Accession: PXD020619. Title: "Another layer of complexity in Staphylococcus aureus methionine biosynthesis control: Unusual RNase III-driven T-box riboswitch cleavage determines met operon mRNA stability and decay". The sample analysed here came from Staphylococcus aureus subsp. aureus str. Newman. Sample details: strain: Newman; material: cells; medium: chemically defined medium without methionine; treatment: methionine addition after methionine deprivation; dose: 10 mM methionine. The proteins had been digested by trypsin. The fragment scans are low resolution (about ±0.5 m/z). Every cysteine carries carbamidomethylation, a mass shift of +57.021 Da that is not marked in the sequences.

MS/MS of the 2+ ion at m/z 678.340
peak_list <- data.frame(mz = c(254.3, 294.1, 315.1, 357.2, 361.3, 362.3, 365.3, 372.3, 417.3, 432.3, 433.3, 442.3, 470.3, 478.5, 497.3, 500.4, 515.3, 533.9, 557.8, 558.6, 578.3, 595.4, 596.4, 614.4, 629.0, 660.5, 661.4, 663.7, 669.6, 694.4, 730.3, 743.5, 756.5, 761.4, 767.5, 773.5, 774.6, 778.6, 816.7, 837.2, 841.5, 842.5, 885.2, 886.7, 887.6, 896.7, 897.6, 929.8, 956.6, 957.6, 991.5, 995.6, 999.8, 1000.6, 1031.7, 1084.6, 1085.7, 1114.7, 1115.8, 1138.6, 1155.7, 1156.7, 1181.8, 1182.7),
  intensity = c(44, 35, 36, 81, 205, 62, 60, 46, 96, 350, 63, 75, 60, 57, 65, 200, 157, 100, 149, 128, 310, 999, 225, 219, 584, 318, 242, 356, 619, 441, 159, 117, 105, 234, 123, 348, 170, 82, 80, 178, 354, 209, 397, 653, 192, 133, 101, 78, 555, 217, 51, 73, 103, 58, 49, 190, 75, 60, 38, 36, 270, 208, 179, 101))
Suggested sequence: VTAQDFVYAWR [confident, 99%]
PTMs: none | Calculated mass: 1354.6670 Da | Protein: Uncharacterized protein (NWMN_0860, A0A0H3K7T7) | Protein positions: 110-120 | Protein's organism: Staphylococcus aureus | Measured neutral mass: 1354.665 Da
Ions assigned: {"y4": 595.4, "precursor-H2O^2": 669.6, "y10^2": 629.0, "y7": 956.6, "y5": 694.4, "y6": 841.5, "y3": 432.3, "y9^2": 578.3, "y9": 1155.7, "b7": 761.4, "y4 13C": 596.4, "y7 13C": 957.6, "y6 13C": 842.5, "y9 13C": 1156.7, "y2": 361.3, "y8": 1084.6, "b5": 515.3, "b7-H2O": 743.5, "y8-H2O^2": 533.9, "y8 13C": 1085.7, "b9": 995.6, "b5-H2O": 497.3, "y3 13C": 433.3, "y2 13C": 362.3, "a4": 372.3, "b3-H2O": 254.3, "y9-NH3": 1138.6}